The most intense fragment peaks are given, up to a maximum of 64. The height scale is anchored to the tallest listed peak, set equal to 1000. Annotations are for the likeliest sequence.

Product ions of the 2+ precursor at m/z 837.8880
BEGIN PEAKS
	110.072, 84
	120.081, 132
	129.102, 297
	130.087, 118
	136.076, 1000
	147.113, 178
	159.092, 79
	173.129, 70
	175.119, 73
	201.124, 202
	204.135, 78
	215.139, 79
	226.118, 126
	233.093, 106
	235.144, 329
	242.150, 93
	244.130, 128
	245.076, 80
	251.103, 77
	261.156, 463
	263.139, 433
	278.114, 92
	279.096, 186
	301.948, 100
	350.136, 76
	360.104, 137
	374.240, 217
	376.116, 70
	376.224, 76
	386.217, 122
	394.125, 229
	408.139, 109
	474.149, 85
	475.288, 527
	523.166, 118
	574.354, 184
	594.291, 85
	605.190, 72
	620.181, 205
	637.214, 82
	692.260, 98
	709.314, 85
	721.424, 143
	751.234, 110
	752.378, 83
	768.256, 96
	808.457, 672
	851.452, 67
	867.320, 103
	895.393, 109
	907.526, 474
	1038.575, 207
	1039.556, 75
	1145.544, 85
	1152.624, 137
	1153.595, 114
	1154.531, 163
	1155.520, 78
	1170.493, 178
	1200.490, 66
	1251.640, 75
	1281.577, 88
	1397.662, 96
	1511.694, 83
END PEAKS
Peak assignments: 147.113 [y1]; 261.156 [y2]; 374.240 [y3]; 475.288 [y4]; 574.354 [y5]; 721.424 [y6]; 808.457 [y7]; 907.526 [y8]; 1038.575 [y9]; 1511.694 [y13]; 279.096 [b2]; 394.125 [b3]; 523.166 [b4]; 637.214 [b5]; 768.256 [b6]; 867.320 [b7]; 1200.490 [b10]; 129.102 [y1-H2O]; 130.087 [y1-NH3]; 244.130 [y2-NH3]; 376.116 [b3-H2O]; 620.181 [b5-NH3]; 251.103 [a2]; 173.129 [internal VT-CO]; 201.124 [internal VT]; 215.139 [internal TL]; 245.076 [internal DE]; 360.104 [internal N[+0.9840]DE]; 474.149 [internal N[+0.9840]DEN]; 120.081 [imm F]; 136.076 [imm Y]
Interpretation: YN[+0.9840]DENMVSFVTLNK
Chance of being right: 0.95
Mods: deamidation on N2 | Elemental formula: C73H111N17O26S | Calculated monoisotopic mass: 1673.7607 Da | Share of listed intensity explained: 64% | Backbone bonds with an ion: 13 of 13 | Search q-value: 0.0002 | Measured neutral mass: 1673.761 Da | Order not fixed by the main ion series: none

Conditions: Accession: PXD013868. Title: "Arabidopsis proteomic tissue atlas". Sample from Arabidopsis thaliana. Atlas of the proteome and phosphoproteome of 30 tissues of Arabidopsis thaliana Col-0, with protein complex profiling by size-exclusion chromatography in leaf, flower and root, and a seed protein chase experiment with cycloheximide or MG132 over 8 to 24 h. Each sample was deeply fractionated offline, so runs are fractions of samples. Proteins were cut into peptides with trypsin. Acquisition: HCD on Q Exactive HF.